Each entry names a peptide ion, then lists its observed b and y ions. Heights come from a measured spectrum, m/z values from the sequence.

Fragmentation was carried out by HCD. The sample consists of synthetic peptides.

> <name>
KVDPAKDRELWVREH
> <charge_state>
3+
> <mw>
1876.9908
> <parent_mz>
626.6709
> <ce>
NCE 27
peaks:
Ion at 156.077, int. 7.3 <y1>
Ion at 228.171, int. 4.7 <b2>
Ion at 343.198, int. 22.5 <b3>
Ion at 455.759, int. 1.0 <b8 2+>
Ion at 562.802, int. 8.2 <y8 2+>
Ion at 620.315, int. 1.8 <y9 2+>
Ion at 684.363, int. 1.4 <y10 2+>
Ion at 719.881, int. 1.8 <y11 2+>
Ion at 726.368, int. 1.1 <y5>
Ion at 754.409, int. 1.5 <b7>
Ion at 768.408, int. 100.0 <y12 2+>
Ion at 825.921, int. 49.1 <y13 2+>
Ion at 875.455, int. 28.2 <y14 2+>
Ion at 968.495, int. 1.1 <y7>
//

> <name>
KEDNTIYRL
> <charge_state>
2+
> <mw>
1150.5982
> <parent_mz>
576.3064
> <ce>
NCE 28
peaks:
Ion at 132.102, int. 11.8 <y1>
Ion at 258.145, int. 12.5 <b2>
Ion at 373.172, int. 18.8 <b3>
Ion at 451.266, int. 17.7 <y3>
Ion at 510.759, int. 16.0 <b8 2+>
Ion at 564.350, int. 12.9 <y4>
Ion at 779.441, int. 35.4 <y6>
Ion at 894.468, int. 67.5 <y7>
Ion at 1023.511, int. 100.0 <y8>
//

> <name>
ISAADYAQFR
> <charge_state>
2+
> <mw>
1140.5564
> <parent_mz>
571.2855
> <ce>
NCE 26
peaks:
Ion at 175.119, int. 4.4 <y1>
Ion at 201.123, int. 42.1 <b2>
Ion at 272.160, int. 11.3 <b3>
Ion at 322.187, int. 9.3 <y2>
Ion at 342.677, int. 1.0 <y5 2+>
Ion at 343.198, int. 8.1 <b4>
Ion at 400.190, int. 1.5 <y6 2+>
Ion at 435.709, int. 3.2 <y7 2+>
Ion at 450.246, int. 14.6 <y3>
Ion at 458.225, int. 7.5 <b5>
Ion at 471.227, int. 5.4 <y8 2+>
Ion at 514.743, int. 6.3 <y9 2+>
Ion at 521.283, int. 36.8 <y4>
Ion at 621.288, int. 2.0 <b6>
Ion at 684.346, int. 47.7 <y5>
Ion at 692.325, int. 1.5 <b7>
Ion at 799.373, int. 81.1 <y6>
Ion at 820.384, int. 0.5 <b8>
Ion at 870.410, int. 68.4 <y7>
Ion at 941.448, int. 100.0 <y8>
Ion at 1028.480, int. 88.1 <y9>
//

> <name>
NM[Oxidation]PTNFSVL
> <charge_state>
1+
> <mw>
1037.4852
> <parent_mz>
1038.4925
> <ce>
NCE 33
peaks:
Ion at 262.086, int. 100.0 <b2>
Ion at 359.138, int. 4.5 <b3>
Ion at 574.229, int. 9.9 <b5>
Ion at 721.297, int. 20.7 <b6>
Ion at 777.414, int. 30.3 <y7>
Ion at 808.329, int. 7.8 <b7>
Ion at 907.398, int. 4.2 <b8>
//

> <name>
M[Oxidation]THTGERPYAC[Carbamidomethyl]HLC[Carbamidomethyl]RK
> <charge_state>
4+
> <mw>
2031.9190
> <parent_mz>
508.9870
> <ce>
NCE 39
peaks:
Ion at 147.113, int. 35.3 <y1>
Ion at 249.090, int. 19.3 <b2>
Ion at 288.668, int. 14.3 <y4 2+>
Ion at 303.214, int. 9.8 <y2>
Ion at 357.197, int. 18.3 <y5 2+>
Ion at 415.185, int. 14.0 <b7 2+>
Ion at 437.213, int. 9.9 <y6 2+>
Ion at 463.245, int. 100.0 <y3>
Ion at 472.731, int. 17.5 <y7 2+>
Ion at 516.250, int. 26.0 <y12 3+>
Ion at 549.933, int. 59.4 <y13 3+>
Ion at 554.263, int. 10.7 <y8 2+>
Ion at 576.329, int. 95.8 <y4>
Ion at 595.619, int. 18.2 <y14 3+>
Ion at 602.789, int. 32.6 <y9 2+>
Ion at 713.388, int. 23.8 <y5>
Ion at 773.872, int. 37.5 <y12 2+>
Ion at 824.396, int. 69.3 <y13 2+>
Ion at 873.418, int. 17.3 <y6>
Ion at 1204.571, int. 10.5 <y9>
//